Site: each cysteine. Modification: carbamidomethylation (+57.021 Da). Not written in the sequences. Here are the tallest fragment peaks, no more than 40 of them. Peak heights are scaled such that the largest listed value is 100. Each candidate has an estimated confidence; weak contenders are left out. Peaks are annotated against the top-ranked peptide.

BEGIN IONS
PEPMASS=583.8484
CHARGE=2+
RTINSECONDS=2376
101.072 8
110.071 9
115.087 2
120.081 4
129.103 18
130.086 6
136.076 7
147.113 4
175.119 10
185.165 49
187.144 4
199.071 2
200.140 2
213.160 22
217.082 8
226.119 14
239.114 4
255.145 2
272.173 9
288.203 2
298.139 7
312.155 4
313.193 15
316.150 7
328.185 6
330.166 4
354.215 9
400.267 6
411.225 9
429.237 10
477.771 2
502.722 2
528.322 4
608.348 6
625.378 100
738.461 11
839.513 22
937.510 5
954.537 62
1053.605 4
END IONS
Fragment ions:
y1 175.119
y2 272.173
y3 400.267
y4 528.322
y5 625.378
y5²⁺ 313.193
y6 738.461
y7 839.513
y8 954.537
y8²⁺ 477.771
y9 1053.605
b2 213.160
b3 328.185
b4 429.237
y2-NH3 255.145
y5-NH3 608.348
y8-NH3 937.510
b4-H2O 411.225
a2 185.165
internal DT-H2O 199.071
internal DT 217.082
internal PQ 226.119
internal VDT-H2O 298.139
internal DTL-H2O 312.155
internal VDT 316.150
internal DTL 330.166
internal PQK 354.215
Q immonium 101.072
Peptide call: LVDTLPQKPR
Estimated confidence: confident
Modifications: none | Formula: C52H91N15O15 | Calculated monoisotopic mass: 1165.6819 Da | Share of listed intensity explained: 86% | Neutral mass: 1165.682 Da | Stretches of unproven order: none

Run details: Organisms in this study: Mycobacterium tuberculosis and Homo sapiens. Sample conditions: extract: FASP tryptic digest. Peptides were produced with trypsin as the protease. For these measurements the instrument was Q Exactive and fragmentation was done by HCD.